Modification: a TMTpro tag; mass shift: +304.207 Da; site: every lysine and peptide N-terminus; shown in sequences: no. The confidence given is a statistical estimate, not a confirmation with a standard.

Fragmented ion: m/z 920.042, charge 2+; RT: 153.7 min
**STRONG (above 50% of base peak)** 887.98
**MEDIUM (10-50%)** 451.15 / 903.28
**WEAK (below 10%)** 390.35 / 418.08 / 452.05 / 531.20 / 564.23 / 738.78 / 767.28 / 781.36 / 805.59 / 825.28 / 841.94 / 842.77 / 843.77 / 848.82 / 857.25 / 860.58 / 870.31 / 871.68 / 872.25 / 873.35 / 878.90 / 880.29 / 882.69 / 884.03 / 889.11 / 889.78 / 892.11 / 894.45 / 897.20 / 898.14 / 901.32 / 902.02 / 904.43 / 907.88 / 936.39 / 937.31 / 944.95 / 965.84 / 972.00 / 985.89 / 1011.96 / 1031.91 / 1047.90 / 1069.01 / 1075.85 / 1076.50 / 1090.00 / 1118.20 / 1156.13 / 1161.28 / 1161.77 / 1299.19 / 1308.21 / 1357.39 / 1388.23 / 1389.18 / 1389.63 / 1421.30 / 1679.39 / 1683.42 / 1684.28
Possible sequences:
1) ILM(ox)EEPELIK | 98%
Modified residues: oxidation on M3; Chemical formula: C71[13C]14H145N13[15N]4O24S; Share of listed intensity explained: 18%; Precursor neutral mass: 1838.069 Da
Explained peaks: {"b1": 418.08, "y1": 451.15, "y1 13C": 452.05, "b2": 531.20, "y2": 564.23, "y5": 903.28, "y5 13C": 904.43, "b5": 936.39, "b5 13C": 937.31}

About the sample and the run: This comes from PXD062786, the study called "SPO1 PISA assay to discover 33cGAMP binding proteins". The sample comes from Bacillus phage SPO1. Sample details: material: phage-infected cell lysate; extract: soluble protein after heat treatment (PISA); multiplexed conditions: buffer control, 3′3′-cGAMP 200 µM, 3′3′-cGG 200 µM; heat gradient 48–58 °C. Protease for the digest: trypsin. Acquired on Orbitrap Eclipse with CID. Fragment tolerance: 0.5 m/z.